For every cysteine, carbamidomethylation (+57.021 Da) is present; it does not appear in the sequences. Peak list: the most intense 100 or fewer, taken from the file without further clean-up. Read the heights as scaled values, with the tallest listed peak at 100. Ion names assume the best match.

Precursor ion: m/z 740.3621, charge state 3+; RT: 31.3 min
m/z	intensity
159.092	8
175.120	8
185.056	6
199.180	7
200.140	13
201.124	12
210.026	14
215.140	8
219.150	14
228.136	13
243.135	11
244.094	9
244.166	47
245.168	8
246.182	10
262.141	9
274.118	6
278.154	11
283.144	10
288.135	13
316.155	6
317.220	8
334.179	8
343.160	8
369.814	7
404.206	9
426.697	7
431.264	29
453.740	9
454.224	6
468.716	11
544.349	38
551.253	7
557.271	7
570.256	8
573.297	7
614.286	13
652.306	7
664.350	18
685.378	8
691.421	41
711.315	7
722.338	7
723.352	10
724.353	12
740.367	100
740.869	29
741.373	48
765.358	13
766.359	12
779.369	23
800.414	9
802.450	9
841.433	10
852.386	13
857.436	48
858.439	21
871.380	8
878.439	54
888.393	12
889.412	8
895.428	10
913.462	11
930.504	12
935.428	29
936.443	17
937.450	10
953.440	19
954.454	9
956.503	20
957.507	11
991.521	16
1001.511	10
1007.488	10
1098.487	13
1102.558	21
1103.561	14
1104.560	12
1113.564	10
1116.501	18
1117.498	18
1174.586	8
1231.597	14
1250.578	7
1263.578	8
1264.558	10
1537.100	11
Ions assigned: 244.166 [y2]; 685.378 [y6]; 800.414 [y7]; 857.436 [y8]; 956.503 [y9]; 723.352 [b7]; 852.386 [b8]; 426.697 [b8^2+]; 953.440 [b9]; 1116.501 [b10]; 1263.578 [b11]; 935.428 [b9-18]; 468.716 [b9-17^2+]; 1098.487 [b10-18]; 343.160 [internal DLN]; 245.168 [y2 isotope]; 858.439 [y8 isotope]; 957.507 [y9 isotope]; 1117.498 [b10 isotope]
Top hit: GVHSDLNETYFVGDINDVPK
Assignment confidence: 90%
Runners-up: none close
Precursor mass error: +4.6 ppm
Matched intensity: 25%
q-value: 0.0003

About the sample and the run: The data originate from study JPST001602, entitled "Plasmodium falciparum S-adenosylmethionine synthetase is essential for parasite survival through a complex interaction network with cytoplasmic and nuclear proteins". Experimental condition: organism: Plasmodium falciparum; strain: NF54; extract: streptavidin pull-down of biotinylated proteins; method: nanoLC-MS/MS Orbitrap Exploris 480 DDA positive mode. Protease: trypsin. The experiment used HCD for fragmentation.